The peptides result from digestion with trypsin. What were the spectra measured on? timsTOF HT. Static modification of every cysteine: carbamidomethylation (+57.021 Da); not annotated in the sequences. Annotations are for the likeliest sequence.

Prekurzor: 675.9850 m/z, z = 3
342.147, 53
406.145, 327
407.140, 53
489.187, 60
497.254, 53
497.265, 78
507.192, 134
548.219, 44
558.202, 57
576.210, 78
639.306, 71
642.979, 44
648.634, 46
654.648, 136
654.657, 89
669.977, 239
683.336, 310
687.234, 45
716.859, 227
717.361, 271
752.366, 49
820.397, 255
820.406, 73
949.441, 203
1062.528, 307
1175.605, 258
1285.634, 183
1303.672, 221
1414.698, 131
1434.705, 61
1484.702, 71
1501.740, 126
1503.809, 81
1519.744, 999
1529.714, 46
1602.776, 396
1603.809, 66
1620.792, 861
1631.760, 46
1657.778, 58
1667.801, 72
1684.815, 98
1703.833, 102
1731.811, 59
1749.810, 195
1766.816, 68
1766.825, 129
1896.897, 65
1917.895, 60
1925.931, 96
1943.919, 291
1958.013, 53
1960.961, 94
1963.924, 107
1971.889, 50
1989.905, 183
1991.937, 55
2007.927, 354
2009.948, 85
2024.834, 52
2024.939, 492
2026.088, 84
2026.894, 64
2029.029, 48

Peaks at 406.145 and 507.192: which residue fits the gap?
The peaks are 101.047 apart, matching threonine (T) with residue mass 101.048.

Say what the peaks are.
497.254 [y4], 683.336 [y5], 820.397 [y6], 949.441 [y7], 1062.528 [y8], 1175.605 [y9], 1303.672 [y10], 716.859 [y11²⁺], 1519.744 [y12], 1620.792 [y13], 406.145 [b3], 507.192 [b4], 1414.698 [y11-H2O], 1501.740 [y12-H2O], 1602.776 [y13-H2O], 1703.833 [y14-CH4SO], 1749.810 [y14-H2O], 1896.897 [y15-H2O], 342.147 [b3-CH4SO], 576.210 [b5-H2O], 654.648 [p-CH4SO³⁺], 669.977 [p-H2O³⁺], 717.361 [y11²⁺ 13C]

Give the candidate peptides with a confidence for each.
1. [Gln->pyro-Glu]-QFM[Oxidation]TSEQLLEHWQGHR 0.99

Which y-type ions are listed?
y4, y5, y6, y7, y8, y9, y10, y11, y12 and y13.

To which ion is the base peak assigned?
The annotation at m/z 1519.744 is y12, which stands for the last 12 residues (SEQLLEHWQGHR), charge 1+.

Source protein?
Damage-inducible protein DinB (D1632_06835, A0A3M7LCU8), residues 10 to 25.